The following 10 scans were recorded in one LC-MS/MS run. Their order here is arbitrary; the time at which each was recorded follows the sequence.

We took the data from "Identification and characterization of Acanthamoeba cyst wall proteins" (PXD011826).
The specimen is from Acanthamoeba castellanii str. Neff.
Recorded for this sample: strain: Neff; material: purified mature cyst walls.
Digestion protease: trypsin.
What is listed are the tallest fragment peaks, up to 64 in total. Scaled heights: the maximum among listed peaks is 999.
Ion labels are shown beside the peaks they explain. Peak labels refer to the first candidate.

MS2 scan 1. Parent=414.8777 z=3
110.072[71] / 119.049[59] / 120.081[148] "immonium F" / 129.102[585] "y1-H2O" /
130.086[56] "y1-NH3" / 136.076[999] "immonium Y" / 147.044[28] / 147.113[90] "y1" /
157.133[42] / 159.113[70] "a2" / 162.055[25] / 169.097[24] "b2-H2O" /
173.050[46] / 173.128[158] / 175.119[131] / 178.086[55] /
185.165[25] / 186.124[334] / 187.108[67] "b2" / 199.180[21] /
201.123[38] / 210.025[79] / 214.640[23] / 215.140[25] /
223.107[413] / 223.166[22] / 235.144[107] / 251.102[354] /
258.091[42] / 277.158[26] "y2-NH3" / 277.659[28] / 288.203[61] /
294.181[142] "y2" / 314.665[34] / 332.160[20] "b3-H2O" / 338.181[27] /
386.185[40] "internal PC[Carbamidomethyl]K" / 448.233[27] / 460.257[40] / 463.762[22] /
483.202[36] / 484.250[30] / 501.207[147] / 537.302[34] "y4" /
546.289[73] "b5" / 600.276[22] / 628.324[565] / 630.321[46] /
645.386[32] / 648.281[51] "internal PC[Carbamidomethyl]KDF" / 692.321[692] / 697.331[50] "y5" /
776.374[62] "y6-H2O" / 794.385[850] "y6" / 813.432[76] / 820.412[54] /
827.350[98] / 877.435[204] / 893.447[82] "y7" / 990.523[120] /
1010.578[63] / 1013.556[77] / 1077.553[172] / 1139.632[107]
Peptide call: VSYVPC[Carbamidomethyl]KDFK 99%
RT (min): 19.5

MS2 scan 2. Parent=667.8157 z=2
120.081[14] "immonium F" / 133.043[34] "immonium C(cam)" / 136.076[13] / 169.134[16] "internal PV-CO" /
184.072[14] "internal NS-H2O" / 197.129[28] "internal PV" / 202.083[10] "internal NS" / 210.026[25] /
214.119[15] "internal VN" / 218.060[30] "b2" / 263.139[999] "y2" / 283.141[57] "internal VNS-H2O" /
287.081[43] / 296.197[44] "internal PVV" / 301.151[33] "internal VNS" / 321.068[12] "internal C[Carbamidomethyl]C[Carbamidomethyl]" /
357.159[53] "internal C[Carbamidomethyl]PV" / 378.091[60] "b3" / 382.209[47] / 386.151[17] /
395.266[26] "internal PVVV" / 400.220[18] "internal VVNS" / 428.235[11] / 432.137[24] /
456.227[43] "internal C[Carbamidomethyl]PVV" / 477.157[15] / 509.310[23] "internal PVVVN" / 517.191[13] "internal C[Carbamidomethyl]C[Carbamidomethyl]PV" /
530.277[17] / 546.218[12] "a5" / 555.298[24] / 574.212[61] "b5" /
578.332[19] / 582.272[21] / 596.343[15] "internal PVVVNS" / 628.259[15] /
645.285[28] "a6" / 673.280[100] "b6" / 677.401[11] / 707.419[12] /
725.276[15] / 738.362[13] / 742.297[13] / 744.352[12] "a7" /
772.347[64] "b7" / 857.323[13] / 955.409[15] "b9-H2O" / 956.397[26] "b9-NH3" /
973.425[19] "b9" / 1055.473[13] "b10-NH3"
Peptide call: GC[Carbamidomethyl]C[Carbamidomethyl]PVVVNSVPF 99%
RT (min): 31.7

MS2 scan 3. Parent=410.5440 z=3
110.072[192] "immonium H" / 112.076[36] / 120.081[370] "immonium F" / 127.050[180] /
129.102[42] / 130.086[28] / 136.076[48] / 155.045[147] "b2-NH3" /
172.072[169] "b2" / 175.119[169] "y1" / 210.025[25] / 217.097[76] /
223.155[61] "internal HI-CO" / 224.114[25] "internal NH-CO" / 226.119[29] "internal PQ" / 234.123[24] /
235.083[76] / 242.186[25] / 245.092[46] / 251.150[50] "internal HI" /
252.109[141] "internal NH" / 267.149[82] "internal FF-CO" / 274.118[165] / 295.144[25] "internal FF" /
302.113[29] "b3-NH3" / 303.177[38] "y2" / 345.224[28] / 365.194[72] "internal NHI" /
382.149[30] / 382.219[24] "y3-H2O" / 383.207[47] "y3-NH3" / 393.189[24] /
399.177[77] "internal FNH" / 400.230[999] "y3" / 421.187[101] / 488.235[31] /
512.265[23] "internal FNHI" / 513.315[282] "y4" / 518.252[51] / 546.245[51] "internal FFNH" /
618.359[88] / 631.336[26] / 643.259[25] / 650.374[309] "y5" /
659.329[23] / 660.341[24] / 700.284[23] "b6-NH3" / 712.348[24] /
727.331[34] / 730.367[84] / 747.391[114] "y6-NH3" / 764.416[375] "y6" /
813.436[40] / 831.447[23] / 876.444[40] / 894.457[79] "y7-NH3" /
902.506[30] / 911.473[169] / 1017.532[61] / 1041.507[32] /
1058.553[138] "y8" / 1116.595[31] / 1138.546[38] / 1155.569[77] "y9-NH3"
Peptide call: GNFFNHIPQR 99%
RT (min): 22.3

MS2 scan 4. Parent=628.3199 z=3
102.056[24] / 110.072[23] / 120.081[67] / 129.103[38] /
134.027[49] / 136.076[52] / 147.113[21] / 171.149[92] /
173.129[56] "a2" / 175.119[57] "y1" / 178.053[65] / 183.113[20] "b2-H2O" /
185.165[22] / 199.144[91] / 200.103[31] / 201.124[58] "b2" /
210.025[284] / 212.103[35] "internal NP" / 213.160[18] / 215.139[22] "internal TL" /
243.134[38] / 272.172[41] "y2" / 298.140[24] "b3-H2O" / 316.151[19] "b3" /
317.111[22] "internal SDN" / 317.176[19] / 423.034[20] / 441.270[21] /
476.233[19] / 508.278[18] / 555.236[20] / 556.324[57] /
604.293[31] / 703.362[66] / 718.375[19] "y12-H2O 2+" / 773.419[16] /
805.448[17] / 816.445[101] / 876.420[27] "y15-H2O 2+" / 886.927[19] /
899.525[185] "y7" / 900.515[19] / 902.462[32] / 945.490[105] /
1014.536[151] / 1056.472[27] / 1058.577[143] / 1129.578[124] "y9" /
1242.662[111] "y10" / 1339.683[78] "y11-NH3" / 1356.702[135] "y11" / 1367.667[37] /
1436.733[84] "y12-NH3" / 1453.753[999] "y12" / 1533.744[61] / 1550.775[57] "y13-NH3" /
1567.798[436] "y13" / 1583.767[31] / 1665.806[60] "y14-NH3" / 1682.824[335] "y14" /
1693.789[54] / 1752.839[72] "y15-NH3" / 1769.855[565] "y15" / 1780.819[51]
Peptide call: ISDNPNIDN[Deamidated]ATLWRPR 98%
RT (min): 26.4

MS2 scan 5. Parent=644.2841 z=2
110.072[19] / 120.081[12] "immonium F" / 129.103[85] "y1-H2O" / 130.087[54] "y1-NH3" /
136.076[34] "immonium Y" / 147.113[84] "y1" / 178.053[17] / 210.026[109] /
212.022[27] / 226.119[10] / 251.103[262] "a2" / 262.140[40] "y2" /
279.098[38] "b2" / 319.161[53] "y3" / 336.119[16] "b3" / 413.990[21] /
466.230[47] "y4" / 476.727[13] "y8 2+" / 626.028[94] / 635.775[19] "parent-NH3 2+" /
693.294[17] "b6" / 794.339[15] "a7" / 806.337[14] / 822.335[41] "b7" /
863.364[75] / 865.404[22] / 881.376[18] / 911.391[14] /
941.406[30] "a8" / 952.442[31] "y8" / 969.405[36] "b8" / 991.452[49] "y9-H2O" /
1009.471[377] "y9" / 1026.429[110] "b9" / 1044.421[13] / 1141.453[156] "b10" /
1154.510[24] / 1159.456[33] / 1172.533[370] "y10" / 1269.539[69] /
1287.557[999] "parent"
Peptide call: DYGSNREFGDK 99%
RT (min): 15.2

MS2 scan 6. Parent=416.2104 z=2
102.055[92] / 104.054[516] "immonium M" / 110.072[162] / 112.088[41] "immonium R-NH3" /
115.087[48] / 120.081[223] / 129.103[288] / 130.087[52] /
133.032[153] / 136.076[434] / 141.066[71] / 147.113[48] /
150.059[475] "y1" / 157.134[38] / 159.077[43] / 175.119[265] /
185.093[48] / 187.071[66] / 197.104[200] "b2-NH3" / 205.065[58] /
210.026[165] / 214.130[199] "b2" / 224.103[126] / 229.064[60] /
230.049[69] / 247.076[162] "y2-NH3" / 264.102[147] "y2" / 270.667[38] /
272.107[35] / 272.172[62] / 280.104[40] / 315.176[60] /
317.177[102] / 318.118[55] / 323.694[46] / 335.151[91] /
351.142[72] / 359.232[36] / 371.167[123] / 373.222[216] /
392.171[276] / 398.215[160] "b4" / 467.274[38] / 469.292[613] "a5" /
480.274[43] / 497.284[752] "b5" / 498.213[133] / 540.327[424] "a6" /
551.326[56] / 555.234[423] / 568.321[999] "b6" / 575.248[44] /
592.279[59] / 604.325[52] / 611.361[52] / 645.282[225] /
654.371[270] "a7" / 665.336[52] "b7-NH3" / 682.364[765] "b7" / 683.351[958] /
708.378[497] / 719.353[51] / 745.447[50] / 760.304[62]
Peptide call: GRPSVANM 99%
RT (min): 16.9

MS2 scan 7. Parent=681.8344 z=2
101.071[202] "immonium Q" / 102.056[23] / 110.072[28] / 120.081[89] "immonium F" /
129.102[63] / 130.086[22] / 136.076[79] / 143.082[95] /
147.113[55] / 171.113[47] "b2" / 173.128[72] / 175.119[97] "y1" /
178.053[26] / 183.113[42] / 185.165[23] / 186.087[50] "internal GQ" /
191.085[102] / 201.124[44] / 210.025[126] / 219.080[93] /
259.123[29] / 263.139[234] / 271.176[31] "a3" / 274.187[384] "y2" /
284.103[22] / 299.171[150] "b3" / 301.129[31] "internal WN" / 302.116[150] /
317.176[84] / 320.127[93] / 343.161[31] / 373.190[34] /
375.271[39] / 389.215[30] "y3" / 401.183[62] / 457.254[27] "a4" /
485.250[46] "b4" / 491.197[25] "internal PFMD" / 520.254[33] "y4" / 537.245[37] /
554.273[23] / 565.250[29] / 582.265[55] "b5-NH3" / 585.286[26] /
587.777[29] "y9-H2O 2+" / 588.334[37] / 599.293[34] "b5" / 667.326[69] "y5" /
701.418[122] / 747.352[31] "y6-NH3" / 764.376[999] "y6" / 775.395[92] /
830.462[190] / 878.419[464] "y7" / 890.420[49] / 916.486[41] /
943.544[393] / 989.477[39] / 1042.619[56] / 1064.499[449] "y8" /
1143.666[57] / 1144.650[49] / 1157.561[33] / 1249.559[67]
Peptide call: LGQWNPFMDVR 99%
RT (min): 33.5

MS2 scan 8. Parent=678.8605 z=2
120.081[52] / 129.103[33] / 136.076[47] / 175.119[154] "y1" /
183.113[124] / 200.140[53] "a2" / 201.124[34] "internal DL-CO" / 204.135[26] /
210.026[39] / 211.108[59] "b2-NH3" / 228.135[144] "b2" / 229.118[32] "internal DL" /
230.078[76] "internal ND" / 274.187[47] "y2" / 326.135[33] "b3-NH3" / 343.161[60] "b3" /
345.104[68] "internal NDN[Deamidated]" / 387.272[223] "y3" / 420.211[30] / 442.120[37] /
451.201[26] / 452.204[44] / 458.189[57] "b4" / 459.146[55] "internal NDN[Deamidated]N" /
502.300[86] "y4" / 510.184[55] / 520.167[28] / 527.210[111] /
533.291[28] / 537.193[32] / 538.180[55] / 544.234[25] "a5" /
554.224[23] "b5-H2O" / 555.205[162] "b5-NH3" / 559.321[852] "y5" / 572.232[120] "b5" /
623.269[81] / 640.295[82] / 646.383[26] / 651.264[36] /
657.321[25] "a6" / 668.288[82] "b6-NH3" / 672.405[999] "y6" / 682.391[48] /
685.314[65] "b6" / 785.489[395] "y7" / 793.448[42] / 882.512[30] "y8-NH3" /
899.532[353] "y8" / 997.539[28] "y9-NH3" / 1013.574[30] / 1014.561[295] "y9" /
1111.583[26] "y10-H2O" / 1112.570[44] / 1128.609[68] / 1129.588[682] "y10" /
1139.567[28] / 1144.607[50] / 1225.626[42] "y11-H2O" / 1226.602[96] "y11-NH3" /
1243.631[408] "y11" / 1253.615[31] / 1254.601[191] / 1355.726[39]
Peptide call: LNDN[Deamidated]NLLGDLVR 99%
RT (min): 33.1

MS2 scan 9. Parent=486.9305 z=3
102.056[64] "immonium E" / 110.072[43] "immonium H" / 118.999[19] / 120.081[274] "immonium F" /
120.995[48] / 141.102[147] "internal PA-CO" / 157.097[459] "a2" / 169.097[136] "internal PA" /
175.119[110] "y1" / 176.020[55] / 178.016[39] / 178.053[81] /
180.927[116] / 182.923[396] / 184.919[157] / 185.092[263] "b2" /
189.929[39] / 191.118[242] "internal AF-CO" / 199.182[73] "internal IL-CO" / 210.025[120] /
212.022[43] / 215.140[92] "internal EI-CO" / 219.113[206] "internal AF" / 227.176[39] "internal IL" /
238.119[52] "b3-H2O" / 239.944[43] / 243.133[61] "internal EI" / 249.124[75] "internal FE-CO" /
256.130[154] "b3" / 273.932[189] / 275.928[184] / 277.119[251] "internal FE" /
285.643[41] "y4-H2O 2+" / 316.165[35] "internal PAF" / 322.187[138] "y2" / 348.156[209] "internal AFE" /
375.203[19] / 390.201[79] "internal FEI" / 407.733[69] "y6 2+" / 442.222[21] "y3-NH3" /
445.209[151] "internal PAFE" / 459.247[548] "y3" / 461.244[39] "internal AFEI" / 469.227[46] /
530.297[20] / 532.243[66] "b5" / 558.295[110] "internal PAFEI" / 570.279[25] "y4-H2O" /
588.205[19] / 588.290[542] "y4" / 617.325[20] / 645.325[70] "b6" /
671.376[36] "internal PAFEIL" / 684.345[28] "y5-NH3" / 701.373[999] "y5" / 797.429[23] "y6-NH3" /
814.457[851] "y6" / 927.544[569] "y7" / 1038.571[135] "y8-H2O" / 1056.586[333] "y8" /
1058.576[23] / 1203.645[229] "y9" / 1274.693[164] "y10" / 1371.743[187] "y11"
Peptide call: SPAFEILLEHFR 99%
RT (min): 36.6

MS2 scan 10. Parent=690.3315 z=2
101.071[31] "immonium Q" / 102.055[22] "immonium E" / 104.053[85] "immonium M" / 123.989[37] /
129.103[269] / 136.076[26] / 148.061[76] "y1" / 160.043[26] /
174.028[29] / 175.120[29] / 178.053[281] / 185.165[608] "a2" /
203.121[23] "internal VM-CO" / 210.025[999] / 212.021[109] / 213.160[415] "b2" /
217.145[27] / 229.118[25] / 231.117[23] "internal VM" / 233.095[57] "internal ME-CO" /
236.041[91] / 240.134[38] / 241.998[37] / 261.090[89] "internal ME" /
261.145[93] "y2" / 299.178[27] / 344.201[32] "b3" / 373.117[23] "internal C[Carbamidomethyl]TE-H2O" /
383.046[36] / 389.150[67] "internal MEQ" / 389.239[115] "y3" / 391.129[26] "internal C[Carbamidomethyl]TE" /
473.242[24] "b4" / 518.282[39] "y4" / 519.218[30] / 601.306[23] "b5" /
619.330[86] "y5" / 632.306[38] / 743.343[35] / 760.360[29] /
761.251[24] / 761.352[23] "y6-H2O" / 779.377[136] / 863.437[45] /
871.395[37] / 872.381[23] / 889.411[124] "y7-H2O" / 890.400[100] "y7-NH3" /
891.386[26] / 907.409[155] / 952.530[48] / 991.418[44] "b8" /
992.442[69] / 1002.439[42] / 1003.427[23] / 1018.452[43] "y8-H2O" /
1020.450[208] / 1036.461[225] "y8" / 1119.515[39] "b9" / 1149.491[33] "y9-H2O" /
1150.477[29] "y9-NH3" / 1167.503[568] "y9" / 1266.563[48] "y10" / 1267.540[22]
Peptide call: LVMEQC[Carbamidomethyl]TEKLE 99%
RT (min): 21.9